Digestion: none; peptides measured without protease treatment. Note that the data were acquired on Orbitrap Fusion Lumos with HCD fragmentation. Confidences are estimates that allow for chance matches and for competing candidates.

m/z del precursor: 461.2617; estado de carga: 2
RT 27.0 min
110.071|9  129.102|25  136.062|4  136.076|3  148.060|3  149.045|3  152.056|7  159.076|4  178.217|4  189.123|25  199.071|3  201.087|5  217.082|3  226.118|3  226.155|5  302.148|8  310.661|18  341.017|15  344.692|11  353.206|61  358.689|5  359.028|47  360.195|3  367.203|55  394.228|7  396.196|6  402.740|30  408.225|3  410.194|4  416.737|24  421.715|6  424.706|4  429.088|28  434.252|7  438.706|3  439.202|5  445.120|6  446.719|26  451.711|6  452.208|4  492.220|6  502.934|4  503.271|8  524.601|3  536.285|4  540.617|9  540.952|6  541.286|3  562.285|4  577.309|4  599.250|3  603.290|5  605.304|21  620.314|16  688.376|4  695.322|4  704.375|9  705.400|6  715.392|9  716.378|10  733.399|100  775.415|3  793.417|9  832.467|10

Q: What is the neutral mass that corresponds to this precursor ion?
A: From (m/z − 1.00728) × 2 we get 920.509 Da.

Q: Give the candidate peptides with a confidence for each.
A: KPAHEGLVA
Confidence in the match: high

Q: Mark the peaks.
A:
733.399 b7
367.203 b7^2
189.123 y2
416.737 b8^2
605.304 int(PAHEGL)
310.661 b6^2
620.314 b6
716.378 b7-17
832.467 b8
715.392 b7-18
110.071 Imm-H
793.417 y8
302.148 b6-17^2
434.252 b4
492.220 int(PAHEG)
705.400 a7
603.290 b6-17
358.689 b7-17^2
226.155 b2
408.225 b8-17^2
775.415 y8-18

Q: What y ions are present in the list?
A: y2 and y8.

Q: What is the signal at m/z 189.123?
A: Peak m/z 189.123 -> y2: the last 2 residues (VA), charge 1+.